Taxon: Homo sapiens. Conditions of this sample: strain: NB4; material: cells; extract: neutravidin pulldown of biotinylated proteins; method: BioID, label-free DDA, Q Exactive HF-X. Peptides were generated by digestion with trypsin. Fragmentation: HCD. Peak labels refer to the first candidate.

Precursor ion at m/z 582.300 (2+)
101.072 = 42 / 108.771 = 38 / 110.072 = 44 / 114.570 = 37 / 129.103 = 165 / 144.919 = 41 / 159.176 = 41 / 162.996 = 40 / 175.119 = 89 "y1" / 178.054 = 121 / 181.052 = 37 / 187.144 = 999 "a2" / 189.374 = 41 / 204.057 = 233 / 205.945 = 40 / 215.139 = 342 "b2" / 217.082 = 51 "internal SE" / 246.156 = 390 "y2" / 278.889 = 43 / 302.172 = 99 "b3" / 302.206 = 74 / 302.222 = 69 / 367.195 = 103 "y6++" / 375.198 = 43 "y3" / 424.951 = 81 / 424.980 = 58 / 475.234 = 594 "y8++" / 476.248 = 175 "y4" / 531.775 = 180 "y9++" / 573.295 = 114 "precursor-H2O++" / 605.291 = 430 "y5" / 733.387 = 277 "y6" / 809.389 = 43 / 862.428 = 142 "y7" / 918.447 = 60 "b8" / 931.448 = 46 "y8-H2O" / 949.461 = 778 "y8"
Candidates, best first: {"TLSEKETEAR": "confident, 99%"}
PTMs: none
Calculated monoisotopic mass: 1162.5830 Da
Share of listed intensity explained: 79%
Bonds covered: 9 of 9
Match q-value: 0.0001
Protein: Nucleoprotein TPR (TPR, P12270)
Position in protein: 1503-1512
Observed mass: 1162.585 Da